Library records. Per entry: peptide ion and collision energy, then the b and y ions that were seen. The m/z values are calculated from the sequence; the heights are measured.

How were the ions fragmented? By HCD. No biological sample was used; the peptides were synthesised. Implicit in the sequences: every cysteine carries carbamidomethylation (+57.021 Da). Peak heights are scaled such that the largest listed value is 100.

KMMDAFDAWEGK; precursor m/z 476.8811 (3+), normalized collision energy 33
577.247 = 100 "b5"
705.320 = 95 "y6"
519.256 = 85 "y4"
204.134 = 78 "y2"
590.293 = 66 "y5"
333.177 = 57 "y3"
147.113 = 51 "y1"
506.210 = 38 "b4"
391.183 = 25 "b3"
839.343 = 25 "b7"
724.316 = 19 "b6"
260.143 = 9 "b2"
462.217 = 6 "y8 2+"
852.389 = 6 "y7"
910.380 = 6 "b8"
295.650 = 5 "y5 2+"

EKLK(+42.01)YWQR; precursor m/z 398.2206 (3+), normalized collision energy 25
489.257 = 100 "y3"
303.178 = 76 "y2"
652.320 = 44 "y4"
175.119 = 17 "y1"
245.132 = 8 "y3 2+"
326.664 = 8 "y4 2+"
541.334 = 7 "b4"
258.145 = 6 "b2"
532.306 = 6 "y7 2+"
371.229 = 5 "b3"
411.716 = 3 "y5 2+"
704.398 = 2 "b5"

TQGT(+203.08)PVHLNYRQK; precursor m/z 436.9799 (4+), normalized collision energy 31
577.825 = 100 "y9 2+"
479.764 = 60 "y7 2+"
230.114 = 41 "b2"
708.379 = 37 "y5"
821.463 = 37 "y6"
958.522 = 32 "y7"
594.336 = 9 "y4"
529.299 = 7 "y8 2+"
1057.590 = 7 "y8"
147.113 = 6 "y1"
287.135 = 6 "b3"
385.552 = 6 "y9 3+"
1154.643 = 6 "y9"
411.235 = 5 "y6 2+"

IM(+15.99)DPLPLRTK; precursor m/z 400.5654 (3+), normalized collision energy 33
614.398 = 100 "y5"
376.154 = 21 "b3"
307.703 = 16 "y5 2+"
517.346 = 15 "y4"
824.535 = 14 "y7"
473.206 = 8 "b4"
404.262 = 5 "y3"
727.482 = 5 "y6"
261.127 = 4 "b2"
412.771 = 4 "y7 2+"
147.113 = 2 "y1"
586.291 = 1 "b5"

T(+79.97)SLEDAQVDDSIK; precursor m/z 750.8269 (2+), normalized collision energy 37
1119.516 = 100 "y10"
577.283 = 64 "y5"
990.474 = 63 "y9"
875.447 = 60 "y8"
676.351 = 59 "y6"
462.256 = 50 "y4"
147.113 = 43 "y1"
347.229 = 42 "y3"
804.410 = 32 "y7"
260.197 = 22 "y2"
1319.633 = 13 "y12"
1232.600 = 8 "y11"
382.137 = 6 "b3"
269.053 = 3 "b2"

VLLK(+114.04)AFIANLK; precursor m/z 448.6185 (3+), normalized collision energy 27
445.277 = 100 "y4"
566.348 = 90 "y9 2+"
558.361 = 89 "y5"
776.466 = 70 "y7"
213.160 = 52 "b2"
705.429 = 46 "y6"
509.806 = 37 "y8 2+"
786.487 = 21 "b6"
622.890 = 18 "y10 2+"
374.240 = 16 "y3"
260.197 = 10 "y2"
639.419 = 10 "b5"
1018.604 = 10 "y8"
147.113 = 9 "y1"
279.684 = 6 "y5 2+"
326.244 = 6 "b3"
353.218 = 5 "y6 2+"
568.382 = 5 "b4"
284.694 = 3 "b4 2+"

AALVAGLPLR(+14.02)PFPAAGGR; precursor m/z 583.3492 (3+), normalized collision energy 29
697.407 = 100 "y14 2+"
661.888 = 60 "y13 2+"
746.941 = 43 "y15 2+"
576.835 = 26 "y11 2+"
256.166 = 22 "b3"
803.483 = 8 "y16 2+"
355.234 = 7 "b4"
633.378 = 6 "y12 2+"
143.081 = 4 "b2"
426.271 = 2 "b5"
772.410 = 2 "y8"
483.293 = 1 "b6"

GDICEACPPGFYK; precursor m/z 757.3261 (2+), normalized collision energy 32
708.372 = 100 "y6"
868.402 = 21 "y7"
939.439 = 20 "y8"
1068.482 = 16 "y9"
611.319 = 15 "y5"
1228.513 = 10 "y10"
286.140 = 7 "b3"
310.176 = 6 "y2"
147.113 = 5 "y1"
514.266 = 4 "y4"
646.250 = 4 "b6"
173.056 = 2 "b2"
446.170 = 2 "b4"
457.245 = 2 "y3"
575.213 = 2 "b5"
614.760 = 2 "y10 2+"
806.281 = 1 "b7"

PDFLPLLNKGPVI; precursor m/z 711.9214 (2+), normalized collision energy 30
360.155 = 100 "b3"
950.603 = 88 "y9"
213.087 = 36 "b2"
473.239 = 25 "b4"
513.340 = 9 "y5"
627.382 = 9 "y6"
475.805 = 7 "y9 2+"
740.466 = 7 "y7"
1063.687 = 6 "y10"
570.292 = 4 "b5"
683.376 = 4 "b6"
385.245 = 3 "y4"
853.551 = 3 "y8"
1325.783 = 3 "y12"
796.460 = 2 "b7"
1210.756 = 2 "y11"
132.102 = 1 "y1"
328.223 = 1 "y3"
596.840 = 1 "b11 2+"
646.374 = 1 "b12 2+"

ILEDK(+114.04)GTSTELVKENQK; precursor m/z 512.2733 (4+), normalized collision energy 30
667.352 = 100 "y12 2+"
645.001 = 74 "y16 3+"
588.317 = 47 "y10 2+"
646.352 = 42 "y5"
227.175 = 38 "b2"
607.306 = 33 "y15 3+"
745.420 = 27 "y6"
845.934 = 26 "y14 2+"
518.257 = 23 "y4"
638.841 = 23 "y11 2+"
147.113 = 19 "y1"
564.292 = 18 "y14 3+"
858.504 = 16 "y7"
910.455 = 15 "y15 2+"
429.756 = 14 "y7 2+"
544.801 = 14 "y9 2+"
525.949 = 12 "y13 3+"
788.420 = 12 "y13 2+"
373.214 = 11 "y6 2+"
389.214 = 11 "y3"
494.277 = 10 "y8 2+"
323.680 = 5 "y5 2+"
987.547 = 5 "y8"
471.245 = 3 "b4"
633.993 = 3 "b16 3+"
713.383 = 3 "b5"
356.218 = 2 "b3"
357.195 = 2 "b5 2+"